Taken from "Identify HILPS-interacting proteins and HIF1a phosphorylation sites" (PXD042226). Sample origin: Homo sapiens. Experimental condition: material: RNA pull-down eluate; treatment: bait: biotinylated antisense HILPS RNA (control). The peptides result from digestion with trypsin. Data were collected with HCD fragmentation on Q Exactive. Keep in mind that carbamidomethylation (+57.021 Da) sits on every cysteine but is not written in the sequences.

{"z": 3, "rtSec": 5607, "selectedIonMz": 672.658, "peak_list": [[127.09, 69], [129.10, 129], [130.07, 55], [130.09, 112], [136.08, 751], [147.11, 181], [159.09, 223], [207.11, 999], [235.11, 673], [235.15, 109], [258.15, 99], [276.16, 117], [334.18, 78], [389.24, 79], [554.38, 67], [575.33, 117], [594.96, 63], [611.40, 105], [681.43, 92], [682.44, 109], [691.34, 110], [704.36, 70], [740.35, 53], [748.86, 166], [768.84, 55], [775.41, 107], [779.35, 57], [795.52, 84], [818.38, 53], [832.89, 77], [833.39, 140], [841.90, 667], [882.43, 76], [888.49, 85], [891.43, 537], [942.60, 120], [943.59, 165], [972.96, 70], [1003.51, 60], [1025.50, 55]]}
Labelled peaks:
mz,ion
129.10,y1-H2O
130.07,y2-NH3²⁺
130.09,y1-NH3
136.08,Imm-Y
147.11,y1
159.09,Imm-W
207.11,a2
235.11,b2
258.15,y2-H2O
276.16,y2
334.18,b3
389.24,y3
575.33,y4
691.34,y11²⁺
704.36,y5
740.35,y12-NH3²⁺
748.86,y12²⁺
775.41,y6
832.89,y13-H2O²⁺
833.39,y13-NH3²⁺
841.90,y13²⁺
882.43,y14-H2O²⁺
888.49,y7
891.43,y14²⁺
972.96,y15²⁺
1025.50,y8
Call: AYVWDNNKDLAEWLEK + a sodium ion in place of a proton (+21.982 Da) (site open)
Reliability: 90%
Source protein: Acetyl-CoA carboxylase 1 (ACACA, Q13085)
Protein positions: 2261-2276
Taxon: Homo sapiens